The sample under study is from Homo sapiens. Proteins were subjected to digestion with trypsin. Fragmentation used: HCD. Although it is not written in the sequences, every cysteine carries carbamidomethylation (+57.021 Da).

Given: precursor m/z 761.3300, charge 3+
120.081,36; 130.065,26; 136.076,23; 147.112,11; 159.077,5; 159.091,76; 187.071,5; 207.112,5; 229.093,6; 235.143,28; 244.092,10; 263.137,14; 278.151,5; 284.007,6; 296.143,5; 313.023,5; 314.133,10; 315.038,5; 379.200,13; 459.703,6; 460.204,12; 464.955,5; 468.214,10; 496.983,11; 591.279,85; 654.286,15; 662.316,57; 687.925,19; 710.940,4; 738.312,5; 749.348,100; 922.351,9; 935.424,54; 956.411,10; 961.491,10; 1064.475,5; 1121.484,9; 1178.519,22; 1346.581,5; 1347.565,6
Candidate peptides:
#1 YVNNYTNSFGGEWSAPDTMK picked at isotope +1	55%
#2 YVNNYTN[Deamidated]SFGGEWSAPDTMK	25%
#3 anything else	20%
The extra dalton could be deamidation or an isotope peak.
Labelled peaks under the best match:
- imm(F), 120.081
- imm(Y), 136.076
- y1, 147.112
- int SA, 159.077
- imm(W), 159.091
- int GE, 187.071
- int NN, 229.093
- a2, 235.143
- int GGE, 244.092
- b2, 263.137
- y2, 278.151
- y5 2+, 296.143
- int PDT, 314.133
- y3, 379.200
- y8-NH3 2+, 459.703
- y8-NH3 2+ isotope, 460.204
- y8 2+, 468.214
- y5, 591.279
- b5, 654.286
- y6, 662.316
- b6-NH3, 738.312
- y7, 749.348
- y8, 935.424
- b8, 956.411
- y9, 1064.475
- y10, 1121.484
- y11, 1178.519
- b12, 1346.581